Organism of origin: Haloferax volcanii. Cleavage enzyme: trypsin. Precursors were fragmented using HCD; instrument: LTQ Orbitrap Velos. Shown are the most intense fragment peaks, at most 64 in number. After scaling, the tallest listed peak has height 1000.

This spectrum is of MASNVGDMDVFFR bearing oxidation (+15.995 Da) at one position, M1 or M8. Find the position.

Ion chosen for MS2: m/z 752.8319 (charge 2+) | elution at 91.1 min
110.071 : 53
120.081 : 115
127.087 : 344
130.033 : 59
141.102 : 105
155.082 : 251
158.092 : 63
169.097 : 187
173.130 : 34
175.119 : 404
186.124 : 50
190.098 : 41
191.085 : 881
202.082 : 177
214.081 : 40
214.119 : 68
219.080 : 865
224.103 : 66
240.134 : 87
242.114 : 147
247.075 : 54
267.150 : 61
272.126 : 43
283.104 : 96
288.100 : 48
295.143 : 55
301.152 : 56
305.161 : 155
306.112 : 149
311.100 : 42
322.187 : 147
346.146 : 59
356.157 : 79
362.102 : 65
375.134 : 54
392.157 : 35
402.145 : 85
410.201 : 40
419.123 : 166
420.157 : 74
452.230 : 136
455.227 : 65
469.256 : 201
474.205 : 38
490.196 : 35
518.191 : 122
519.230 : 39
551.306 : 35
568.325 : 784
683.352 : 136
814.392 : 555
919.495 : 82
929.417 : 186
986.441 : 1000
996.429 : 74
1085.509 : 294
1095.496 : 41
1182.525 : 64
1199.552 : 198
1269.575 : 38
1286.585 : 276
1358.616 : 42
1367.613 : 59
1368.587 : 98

The modified site is M1, giving M(ox)ASNVGDMDVFFR. Ion evidence (b2 at 219.080, y6 at 814.392 and y8 at 986.441) fits M1, not M8.

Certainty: confident
Peak annotations: 120.081 -> immonium F, 155.082 -> b2-CH4SO, 158.092 -> y1-NH3, 175.119 -> y1, 186.124 -> int(NV-CO), 191.085 -> a2, 202.082 -> int(SN), 214.119 -> int(NV), 219.080 -> b2, 242.114 -> b3-CH4SO, 247.075 -> int(DM), 267.150 -> int(FF-CO), 272.126 -> int(VGD), 288.100 -> b3-H2O, 295.143 -> int(FF), 301.152 -> int(SNV), 305.161 -> y2-NH3, 306.112 -> b3, 322.187 -> y2, 346.146 -> int(MDV), 356.157 -> b4-CH4SO, 362.102 -> int(DMD), 392.157 -> a4, 402.145 -> b4-H2O, 419.123 -> int(GDMD), 420.157 -> b4, 452.230 -> y3-NH3, 455.227 -> b5-CH4SO, 469.256 -> y3, 568.325 -> y4, 683.352 -> y5, 814.392 -> y6, 929.417 -> y7, 986.441 -> y8, 1085.509 -> y9, 1182.525 -> y10-NH3, 1199.552 -> y10, 1286.585 -> y11